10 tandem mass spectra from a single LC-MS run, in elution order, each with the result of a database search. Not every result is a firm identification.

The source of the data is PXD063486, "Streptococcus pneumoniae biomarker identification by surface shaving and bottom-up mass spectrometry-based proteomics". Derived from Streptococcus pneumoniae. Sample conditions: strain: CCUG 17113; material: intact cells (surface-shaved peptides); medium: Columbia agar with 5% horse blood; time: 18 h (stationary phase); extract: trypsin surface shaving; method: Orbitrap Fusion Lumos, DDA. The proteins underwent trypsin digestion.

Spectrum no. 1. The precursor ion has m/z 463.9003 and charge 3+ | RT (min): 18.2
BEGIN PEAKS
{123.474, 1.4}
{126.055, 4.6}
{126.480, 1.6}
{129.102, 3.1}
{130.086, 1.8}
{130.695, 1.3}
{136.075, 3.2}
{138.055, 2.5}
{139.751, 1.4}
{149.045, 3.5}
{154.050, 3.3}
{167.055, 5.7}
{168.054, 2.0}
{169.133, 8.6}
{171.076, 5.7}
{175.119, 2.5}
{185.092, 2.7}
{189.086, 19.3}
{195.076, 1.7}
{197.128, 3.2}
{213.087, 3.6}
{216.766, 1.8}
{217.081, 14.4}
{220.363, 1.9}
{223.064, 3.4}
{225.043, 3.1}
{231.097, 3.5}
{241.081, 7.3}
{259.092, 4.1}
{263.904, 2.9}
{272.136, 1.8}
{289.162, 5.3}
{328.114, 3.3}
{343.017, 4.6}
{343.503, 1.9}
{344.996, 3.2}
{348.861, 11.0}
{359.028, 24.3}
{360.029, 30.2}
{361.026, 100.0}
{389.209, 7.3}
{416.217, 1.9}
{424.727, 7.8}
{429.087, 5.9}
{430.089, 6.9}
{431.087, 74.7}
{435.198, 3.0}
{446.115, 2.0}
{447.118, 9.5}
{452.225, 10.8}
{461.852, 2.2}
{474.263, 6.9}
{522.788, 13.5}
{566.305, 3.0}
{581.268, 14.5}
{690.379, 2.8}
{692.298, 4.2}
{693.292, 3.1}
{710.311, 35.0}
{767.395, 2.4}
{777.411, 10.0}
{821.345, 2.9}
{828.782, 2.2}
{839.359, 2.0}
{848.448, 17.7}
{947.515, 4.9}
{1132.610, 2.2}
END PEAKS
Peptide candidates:
1. EESPVASQSKAEK: firm, 99%
Precursor neutral mass: 1388.679 Da
Matched peaks: 848.448 (y8); 522.788 (y10 2+); 348.861 (y10 3+); 777.411 (y7); 424.727 (y8 2+); 389.209 (y7 2+); 241.081 (b2-H2O); 474.263 (y9 2+); 947.515 (y9); 259.092 (b2); 231.097 (a2); 328.114 (b3-H2O); 129.102 (y1-H2O); 566.305 (y11 2+); 690.379 (y6); 416.217 (y8-NH3 2+); 130.086 (y1-NH3)

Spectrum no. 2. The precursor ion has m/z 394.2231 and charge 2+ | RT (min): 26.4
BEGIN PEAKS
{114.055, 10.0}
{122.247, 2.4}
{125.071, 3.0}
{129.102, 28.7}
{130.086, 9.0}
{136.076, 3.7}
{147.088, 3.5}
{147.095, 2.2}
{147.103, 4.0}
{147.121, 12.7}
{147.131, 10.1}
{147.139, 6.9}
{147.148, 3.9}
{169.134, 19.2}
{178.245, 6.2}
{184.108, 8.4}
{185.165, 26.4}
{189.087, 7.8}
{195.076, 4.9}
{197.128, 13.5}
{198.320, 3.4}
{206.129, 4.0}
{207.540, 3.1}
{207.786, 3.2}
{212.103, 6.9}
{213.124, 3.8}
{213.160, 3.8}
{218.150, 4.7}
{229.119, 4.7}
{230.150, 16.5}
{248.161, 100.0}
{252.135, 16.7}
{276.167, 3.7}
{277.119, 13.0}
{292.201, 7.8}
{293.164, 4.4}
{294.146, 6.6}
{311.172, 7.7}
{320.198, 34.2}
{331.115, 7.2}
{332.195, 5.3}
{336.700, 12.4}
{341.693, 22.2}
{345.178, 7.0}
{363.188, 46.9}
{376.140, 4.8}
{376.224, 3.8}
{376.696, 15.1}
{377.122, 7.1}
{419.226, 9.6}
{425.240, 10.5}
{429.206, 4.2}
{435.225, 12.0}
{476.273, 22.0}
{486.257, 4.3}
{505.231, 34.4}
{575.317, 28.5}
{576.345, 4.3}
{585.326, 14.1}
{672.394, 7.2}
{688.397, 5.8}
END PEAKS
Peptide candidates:
1. NPVIDTK at M+1: firm, 98%
Precursor neutral mass: 786.432 Da (M+1 peak)
Matched peaks: 248.161 (y2); 363.188 (y3); 129.102 (y1-H2O); 476.273 (y4); 230.150 (y2-H2O); 336.700 (y6 2+); 425.240 (PVID internal); 130.086 (y1-NH3); 184.108 (a2); 311.172 (b3); 672.394 (y6); 345.178 (y3-H2O); 212.103 (b2); 294.146 (b3-NH3); 195.076 (b2-NH3); 293.164 (b3-H2O)

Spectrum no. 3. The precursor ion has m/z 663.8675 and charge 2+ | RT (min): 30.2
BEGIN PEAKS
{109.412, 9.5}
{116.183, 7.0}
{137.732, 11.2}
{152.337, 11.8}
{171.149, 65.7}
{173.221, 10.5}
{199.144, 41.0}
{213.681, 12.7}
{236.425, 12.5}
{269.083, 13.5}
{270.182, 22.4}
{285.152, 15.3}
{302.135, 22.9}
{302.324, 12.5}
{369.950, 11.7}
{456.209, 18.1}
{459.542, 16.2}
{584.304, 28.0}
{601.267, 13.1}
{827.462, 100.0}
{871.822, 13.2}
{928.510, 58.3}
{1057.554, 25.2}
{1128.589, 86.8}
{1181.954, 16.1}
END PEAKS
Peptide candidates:
1. VVAETPSAEAKPK: good, 90%
Precursor neutral mass: 1325.720 Da
Matched peaks: 827.462 (y8); 1128.589 (y11); 171.149 (a2); 928.510 (y9); 199.144 (b2); 584.304 (PSAEAK internal); 1057.554 (y10); 302.135 (AET internal); 270.182 (b3); 456.209 (PSAEA internal)

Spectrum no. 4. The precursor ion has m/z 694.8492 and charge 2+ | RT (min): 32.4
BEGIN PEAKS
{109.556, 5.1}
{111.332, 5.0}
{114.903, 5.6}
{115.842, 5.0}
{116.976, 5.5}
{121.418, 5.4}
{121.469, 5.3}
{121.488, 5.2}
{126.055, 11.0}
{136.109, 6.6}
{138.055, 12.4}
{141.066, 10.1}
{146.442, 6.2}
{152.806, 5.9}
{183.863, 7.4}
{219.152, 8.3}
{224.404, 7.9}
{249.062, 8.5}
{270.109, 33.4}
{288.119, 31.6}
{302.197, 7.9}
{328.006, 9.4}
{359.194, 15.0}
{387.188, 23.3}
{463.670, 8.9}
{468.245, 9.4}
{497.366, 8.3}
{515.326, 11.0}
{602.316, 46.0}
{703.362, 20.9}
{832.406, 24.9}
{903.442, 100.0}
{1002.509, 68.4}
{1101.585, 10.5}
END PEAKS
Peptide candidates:
1. ASEVVAETPSAEAK: good, 90%
Precursor neutral mass: 1387.684 Da
Matched peaks: 903.442 (y9); 1002.509 (y10); 602.316 (y6); 270.109 (b3-H2O); 288.119 (b3); 832.406 (y8); 387.188 (b4); 703.362 (y7); 359.194 (a4); 1101.585 (y11); 141.066 (b2-H2O); 468.245 (b5-H2O)

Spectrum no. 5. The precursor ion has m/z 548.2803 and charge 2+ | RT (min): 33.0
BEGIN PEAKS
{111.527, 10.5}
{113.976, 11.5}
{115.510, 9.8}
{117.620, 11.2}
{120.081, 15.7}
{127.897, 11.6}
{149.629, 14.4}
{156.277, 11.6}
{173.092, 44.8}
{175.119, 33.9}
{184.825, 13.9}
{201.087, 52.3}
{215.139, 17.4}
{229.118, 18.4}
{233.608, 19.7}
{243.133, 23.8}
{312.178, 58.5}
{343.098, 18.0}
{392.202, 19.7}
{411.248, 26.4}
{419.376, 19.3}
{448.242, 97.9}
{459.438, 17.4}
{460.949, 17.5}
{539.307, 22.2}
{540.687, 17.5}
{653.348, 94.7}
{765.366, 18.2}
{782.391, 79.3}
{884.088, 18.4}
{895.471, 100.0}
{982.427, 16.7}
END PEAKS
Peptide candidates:
1. AELENQVHR: firm, 99%
Precursor neutral mass: 1094.546 Da
Matched peaks: 895.471 (y7); 448.242 (y7 2+); 653.348 (y5); 782.391 (y6); 312.178 (y2); 201.087 (b2); 173.092 (a2); 175.119 (y1); 411.248 (y3); 243.133 (EL internal); 539.307 (y4); 765.366 (y6-NH3); 215.139 (EL-CO internal)

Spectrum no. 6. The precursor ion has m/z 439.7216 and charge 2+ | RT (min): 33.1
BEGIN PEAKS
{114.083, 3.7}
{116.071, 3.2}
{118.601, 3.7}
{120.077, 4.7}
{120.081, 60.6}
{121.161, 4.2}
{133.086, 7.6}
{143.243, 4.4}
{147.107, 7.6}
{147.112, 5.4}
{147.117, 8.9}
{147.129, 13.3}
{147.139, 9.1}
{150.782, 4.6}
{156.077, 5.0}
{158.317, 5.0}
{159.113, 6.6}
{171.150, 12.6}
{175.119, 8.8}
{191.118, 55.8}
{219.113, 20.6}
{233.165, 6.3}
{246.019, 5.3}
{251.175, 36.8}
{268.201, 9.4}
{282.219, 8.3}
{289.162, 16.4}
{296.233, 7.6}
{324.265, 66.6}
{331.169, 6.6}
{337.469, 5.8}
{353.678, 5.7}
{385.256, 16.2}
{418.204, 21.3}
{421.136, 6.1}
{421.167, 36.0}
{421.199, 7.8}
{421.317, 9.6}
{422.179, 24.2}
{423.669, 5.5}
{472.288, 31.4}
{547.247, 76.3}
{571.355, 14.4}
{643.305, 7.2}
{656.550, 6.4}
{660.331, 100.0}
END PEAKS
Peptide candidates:
1. AFIEENR: tentative, 50%
2. AFLEENR: tentative, 50%
Precursor neutral mass: 877.429 Da
Matched peaks, taking the likeliest candidate: 660.331 (y5); 547.247 (y4); 120.081 (imm(F)); 191.118 (a2); 418.204 (y3); 219.113 (b2); 289.162 (y2); 175.119 (y1); 643.305 (y5-NH3)

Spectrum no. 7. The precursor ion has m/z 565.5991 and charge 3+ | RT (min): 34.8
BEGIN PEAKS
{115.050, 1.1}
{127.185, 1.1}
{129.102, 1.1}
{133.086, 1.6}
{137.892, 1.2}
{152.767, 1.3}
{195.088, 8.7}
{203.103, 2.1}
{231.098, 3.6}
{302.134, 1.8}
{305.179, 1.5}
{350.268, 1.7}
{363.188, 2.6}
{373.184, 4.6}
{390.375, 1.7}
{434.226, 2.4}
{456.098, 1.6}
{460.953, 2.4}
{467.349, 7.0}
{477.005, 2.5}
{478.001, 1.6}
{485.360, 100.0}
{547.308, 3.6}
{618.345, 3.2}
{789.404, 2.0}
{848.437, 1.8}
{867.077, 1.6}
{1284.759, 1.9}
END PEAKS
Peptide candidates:
1. TEQSEPSSTEAIASEK at M+1: good, 90%
Precursor neutral mass: 1693.775 Da (M+1 peak)
Matched peaks: 547.308 (y5); 231.098 (b2); 618.345 (y6); 363.188 (y3); 434.226 (y4); 203.103 (a2); 848.437 (y8); 129.102 (y1-H2O)

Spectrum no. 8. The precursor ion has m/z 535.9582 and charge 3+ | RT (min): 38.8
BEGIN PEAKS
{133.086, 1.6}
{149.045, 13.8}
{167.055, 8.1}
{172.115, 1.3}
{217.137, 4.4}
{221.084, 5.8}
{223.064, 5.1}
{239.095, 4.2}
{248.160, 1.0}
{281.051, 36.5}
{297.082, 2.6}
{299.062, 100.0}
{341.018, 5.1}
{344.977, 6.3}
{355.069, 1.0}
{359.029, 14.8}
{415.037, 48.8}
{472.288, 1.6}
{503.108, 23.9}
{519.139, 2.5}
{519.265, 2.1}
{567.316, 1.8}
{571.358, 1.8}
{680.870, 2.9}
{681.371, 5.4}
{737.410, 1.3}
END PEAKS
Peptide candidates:
1. MIVEEKADKALETK at M+1: tentative, 60%
Precursor neutral mass: 1604.853 Da (M+1 peak)
Matched peaks: 681.371 (y12 2+ isotope); 217.137 (a2); 680.870 (y12 2+); 737.410 (y13 2+); 248.160 (y2)

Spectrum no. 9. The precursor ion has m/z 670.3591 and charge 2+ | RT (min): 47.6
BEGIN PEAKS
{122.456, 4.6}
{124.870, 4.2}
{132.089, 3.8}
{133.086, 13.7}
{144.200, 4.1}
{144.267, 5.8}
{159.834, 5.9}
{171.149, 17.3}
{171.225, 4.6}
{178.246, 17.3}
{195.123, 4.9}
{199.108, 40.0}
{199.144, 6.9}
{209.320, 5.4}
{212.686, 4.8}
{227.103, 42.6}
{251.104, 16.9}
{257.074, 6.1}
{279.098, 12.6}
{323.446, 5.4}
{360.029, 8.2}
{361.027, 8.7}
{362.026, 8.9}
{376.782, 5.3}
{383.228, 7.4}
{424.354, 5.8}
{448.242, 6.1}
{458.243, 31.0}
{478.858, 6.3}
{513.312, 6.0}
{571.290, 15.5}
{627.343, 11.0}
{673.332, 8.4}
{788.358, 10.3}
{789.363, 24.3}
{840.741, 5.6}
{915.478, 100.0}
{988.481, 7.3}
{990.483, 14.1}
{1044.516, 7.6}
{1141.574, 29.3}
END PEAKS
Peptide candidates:
1. VVPEPEQLAETK: fair, 80%
Precursor neutral mass: 1338.704 Da
Matched peaks: 915.478 (y8); 458.243 (y8 2+); 1141.574 (y10); 171.149 (a2); 571.290 (y10 2+); 1044.516 (y9); 199.144 (b2); 448.242 (y4)

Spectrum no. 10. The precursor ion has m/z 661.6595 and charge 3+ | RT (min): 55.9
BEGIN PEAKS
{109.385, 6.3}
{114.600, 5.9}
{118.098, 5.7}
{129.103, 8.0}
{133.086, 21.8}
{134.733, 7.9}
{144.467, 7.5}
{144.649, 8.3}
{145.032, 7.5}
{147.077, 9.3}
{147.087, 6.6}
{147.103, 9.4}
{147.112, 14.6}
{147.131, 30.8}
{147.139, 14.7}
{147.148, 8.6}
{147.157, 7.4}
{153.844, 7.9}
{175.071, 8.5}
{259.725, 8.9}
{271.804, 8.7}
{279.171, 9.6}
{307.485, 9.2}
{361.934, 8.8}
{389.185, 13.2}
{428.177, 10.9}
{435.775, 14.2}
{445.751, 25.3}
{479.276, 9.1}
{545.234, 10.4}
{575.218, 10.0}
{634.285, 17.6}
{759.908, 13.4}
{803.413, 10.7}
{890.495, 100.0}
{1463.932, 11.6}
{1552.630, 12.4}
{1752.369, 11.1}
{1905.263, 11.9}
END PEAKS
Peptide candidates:
1. SSDSSVGEETLPSSSLKSGK at M+1: good, 90%
Precursor neutral mass: 1981.957 Da (M+1 peak)
Matched peaks: 890.495 (y9); 445.751 (y9 2+); 147.112 (y1); 759.908 (y15 2+); 803.413 (y16 2+); 147.077 (a2); 175.071 (b2); 129.103 (y1-H2O)